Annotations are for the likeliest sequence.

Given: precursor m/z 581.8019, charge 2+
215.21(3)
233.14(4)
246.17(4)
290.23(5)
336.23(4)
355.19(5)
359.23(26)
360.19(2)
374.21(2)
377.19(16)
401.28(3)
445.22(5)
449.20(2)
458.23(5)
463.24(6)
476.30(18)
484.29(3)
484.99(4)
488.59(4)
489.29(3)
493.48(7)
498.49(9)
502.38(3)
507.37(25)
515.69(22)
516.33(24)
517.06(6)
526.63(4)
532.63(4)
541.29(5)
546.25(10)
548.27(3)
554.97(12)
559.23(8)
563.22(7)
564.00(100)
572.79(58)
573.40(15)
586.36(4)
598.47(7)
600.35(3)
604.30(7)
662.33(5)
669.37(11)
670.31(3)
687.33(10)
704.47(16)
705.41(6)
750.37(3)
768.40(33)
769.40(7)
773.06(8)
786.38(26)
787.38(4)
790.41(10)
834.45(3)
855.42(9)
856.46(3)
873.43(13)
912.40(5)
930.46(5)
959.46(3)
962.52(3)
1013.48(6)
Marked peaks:
- y_2-H2O, 215.21
- y_2, 233.14
- y_3, 290.23
- y_4-H2O, 359.23
- y_4, 377.19
- y_5, 476.30
- b_10++, 516.33
- b_5-H2O, 541.29
- b_5, 559.23
- precursor-H2O++, 572.79
- y_6-H2O, 586.36
- y_6, 604.30
- b_6-H2O, 669.37
- b_6, 687.33
- b_7-H2O, 768.40
- b_7, 786.38
- b_7 isotope, 787.38
- y_8, 834.45
- b_8-H2O, 855.42
- b_8, 873.43
- b_9-H2O, 912.40
- b_9, 930.46
- y_9, 962.52
- b_10-H2O, 1013.48
Match: EAKETQVSGTL
Assignment confidence: confident, 99%
Formula: C48H83N13O20; Matched intensity: 46%; Bonds covered: 8 of 10; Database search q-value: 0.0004; Organism: Homo sapiens; Observed mass: 1161.589 Da; Order taken from the database: E1-A2, E4-T5

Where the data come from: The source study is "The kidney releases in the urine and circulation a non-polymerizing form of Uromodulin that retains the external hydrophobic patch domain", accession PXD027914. Sample: Homo sapiens. Experimental condition: method: Orbitrap Fusion Lumos, chymotrypsin digest, CID. The proteins were cleaved with chymotrypsin. Dissociation method: CID. Fragment tolerance: 0.5 m/z.